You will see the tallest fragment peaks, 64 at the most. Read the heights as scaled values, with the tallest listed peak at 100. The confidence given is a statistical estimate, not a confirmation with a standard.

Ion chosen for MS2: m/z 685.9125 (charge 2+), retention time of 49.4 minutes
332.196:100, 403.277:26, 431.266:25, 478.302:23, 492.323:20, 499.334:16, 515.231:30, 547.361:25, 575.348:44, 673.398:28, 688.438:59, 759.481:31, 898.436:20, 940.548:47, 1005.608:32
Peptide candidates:
- FALVPLGPPLLAY [90%]
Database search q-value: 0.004
Specificity: one end was not made by the enzyme
Order not fixed by the main ion series: F1-L3, P5-G7, P8-L10, L11-Y13
Ions assigned: y6+ at 673.398 | y9+ at 940.548 | b3+ at 332.196 | b4+ at 431.266 | b10+ at 1005.608

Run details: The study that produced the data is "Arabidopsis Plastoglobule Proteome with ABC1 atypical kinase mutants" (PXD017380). Origin (species): Arabidopsis thaliana. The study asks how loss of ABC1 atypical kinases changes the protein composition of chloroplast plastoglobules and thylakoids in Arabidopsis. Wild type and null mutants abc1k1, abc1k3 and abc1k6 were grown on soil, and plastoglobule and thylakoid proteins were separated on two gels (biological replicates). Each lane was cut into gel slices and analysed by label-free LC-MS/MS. Sample details: strain: Col-0; time: 2.5 weeks growth; medium: soil, 16 hour photoperiod. Protease: trypsin. Acquired on Q Exactive.